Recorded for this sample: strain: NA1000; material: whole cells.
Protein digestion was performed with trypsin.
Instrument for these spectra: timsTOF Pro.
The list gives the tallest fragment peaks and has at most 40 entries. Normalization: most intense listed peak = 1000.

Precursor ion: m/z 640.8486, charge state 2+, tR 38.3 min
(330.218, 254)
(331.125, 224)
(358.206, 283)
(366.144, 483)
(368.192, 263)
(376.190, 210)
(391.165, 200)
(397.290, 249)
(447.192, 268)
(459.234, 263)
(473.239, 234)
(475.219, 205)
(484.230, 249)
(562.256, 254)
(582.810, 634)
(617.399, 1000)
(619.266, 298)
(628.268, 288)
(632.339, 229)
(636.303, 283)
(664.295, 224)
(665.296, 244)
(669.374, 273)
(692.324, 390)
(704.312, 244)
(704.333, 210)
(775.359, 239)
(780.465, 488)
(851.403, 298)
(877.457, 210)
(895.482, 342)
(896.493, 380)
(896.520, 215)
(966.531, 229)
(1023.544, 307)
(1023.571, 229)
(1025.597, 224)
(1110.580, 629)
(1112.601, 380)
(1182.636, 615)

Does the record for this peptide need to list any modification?
No reportable modification.

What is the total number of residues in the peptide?
12 residues long.

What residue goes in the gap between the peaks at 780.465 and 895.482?
The distance between the peaks is 115.017, which fits the residue mass of aspartate (D), 115.027.

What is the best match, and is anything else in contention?
VASGADYPIFLK (0.99)

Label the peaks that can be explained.
331.125 → internal-SGAD
368.192 → b(5)-H2O
582.810 → y(11)-NH3++
617.399 → y(5)
632.339 → p-NH3++
664.295 → b(7)
780.465 → y(6)
895.482 → y(7)
896.493 → y(7) iso1
966.531 → y(8)
1023.544 → y(9)
1110.580 → y(10)

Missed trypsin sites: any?
No site was missed.